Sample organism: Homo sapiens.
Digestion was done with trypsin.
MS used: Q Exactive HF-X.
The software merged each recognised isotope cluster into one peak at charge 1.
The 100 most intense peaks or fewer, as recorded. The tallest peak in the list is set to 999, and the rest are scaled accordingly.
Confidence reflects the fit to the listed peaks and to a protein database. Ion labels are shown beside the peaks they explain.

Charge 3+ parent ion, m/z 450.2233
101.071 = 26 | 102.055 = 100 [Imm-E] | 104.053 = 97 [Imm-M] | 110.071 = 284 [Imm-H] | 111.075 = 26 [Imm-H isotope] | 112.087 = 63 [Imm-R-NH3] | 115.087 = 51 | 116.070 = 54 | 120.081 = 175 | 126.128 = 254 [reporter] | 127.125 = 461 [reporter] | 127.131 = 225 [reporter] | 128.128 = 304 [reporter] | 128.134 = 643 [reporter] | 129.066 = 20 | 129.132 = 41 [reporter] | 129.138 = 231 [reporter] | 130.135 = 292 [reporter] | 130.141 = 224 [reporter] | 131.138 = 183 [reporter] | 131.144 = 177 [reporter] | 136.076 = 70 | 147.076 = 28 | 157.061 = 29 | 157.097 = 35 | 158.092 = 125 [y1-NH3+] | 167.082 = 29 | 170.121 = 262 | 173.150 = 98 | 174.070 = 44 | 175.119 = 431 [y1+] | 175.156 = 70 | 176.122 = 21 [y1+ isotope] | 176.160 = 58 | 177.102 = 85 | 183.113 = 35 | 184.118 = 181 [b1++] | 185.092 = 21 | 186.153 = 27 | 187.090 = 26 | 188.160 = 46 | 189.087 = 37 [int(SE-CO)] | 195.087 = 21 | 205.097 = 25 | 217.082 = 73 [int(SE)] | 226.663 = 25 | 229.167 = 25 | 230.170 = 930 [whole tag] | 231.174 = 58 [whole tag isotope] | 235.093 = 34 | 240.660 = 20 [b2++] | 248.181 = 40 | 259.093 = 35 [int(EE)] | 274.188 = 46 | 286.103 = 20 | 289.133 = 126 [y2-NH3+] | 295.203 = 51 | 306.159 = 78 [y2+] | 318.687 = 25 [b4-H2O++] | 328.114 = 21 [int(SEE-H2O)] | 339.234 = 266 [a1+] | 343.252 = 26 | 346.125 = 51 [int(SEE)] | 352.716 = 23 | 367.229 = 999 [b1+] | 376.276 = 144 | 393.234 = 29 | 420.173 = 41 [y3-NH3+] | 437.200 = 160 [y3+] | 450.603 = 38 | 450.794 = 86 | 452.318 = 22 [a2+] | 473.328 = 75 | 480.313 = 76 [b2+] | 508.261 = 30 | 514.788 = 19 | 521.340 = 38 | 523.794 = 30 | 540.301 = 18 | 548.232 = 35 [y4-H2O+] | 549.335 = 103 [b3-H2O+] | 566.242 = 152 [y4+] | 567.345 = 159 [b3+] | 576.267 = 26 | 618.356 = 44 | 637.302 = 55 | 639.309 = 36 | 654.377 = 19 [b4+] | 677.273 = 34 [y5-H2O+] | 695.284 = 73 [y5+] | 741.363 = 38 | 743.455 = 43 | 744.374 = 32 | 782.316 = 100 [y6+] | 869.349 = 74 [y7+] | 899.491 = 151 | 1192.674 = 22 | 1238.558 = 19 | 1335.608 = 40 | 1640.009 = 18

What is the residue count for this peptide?
The peptide has 9 residues.

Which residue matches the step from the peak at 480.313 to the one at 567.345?
Gap 87.032: serine (S), residue mass 87.032.

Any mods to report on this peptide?
Yes: a TMT 6/10/11-plex tag on the N-terminus.

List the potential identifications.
{"[TMT6plex]-HLSSEEMMR": "near certain"}

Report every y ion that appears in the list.
y1, y2, y3, y4, y5, y6 and y7.

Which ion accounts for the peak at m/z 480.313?
m/z: 480.313 | Ion: b2+ | Description: the first 2 residues (HL), charge 1+

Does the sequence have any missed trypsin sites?
Zero.